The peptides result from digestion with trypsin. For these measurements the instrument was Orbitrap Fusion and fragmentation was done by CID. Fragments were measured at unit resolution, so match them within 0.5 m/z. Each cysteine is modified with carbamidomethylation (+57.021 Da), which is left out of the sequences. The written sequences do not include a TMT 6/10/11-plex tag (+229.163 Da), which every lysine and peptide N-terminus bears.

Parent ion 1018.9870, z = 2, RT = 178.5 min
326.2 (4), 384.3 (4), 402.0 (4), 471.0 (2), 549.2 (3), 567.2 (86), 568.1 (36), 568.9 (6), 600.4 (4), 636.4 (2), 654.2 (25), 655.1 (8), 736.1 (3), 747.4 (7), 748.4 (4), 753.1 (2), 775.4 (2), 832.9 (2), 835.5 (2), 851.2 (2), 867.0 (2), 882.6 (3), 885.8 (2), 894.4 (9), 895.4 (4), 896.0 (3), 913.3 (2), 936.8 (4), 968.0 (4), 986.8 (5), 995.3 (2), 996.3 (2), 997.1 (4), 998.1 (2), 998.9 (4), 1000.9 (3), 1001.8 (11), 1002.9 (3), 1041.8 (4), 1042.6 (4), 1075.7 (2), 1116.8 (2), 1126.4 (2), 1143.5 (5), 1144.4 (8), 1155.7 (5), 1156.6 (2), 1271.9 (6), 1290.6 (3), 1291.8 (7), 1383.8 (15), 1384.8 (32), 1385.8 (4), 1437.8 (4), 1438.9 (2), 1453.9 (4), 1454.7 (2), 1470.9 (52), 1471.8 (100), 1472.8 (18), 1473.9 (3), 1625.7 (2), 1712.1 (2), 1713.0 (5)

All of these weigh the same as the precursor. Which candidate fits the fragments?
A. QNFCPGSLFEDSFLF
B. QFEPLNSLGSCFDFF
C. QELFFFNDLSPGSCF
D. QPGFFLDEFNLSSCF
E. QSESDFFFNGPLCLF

Pick C, QELFFFNDLSPGSCF.

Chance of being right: 99%
Identified fragments: 567.2 y5, 1470.9 b10, 568.1 y5 iso1, 654.2 y6, 1383.8 b9, 894.4 b5, 655.1 y6 iso1, 747.4 b4, 1155.7 b7, 1143.5 y10, 895.4 b5 iso1, 600.4 b3, 1041.8 b6, 326.2 y2, 1453.9 b10-NH3, 1437.8 y12, 748.4 b4 iso1, 1290.6 y11, 549.2 y5-H2O, 636.4 y6-H2O, 1438.9 y12 iso1, 1156.6 b7 iso1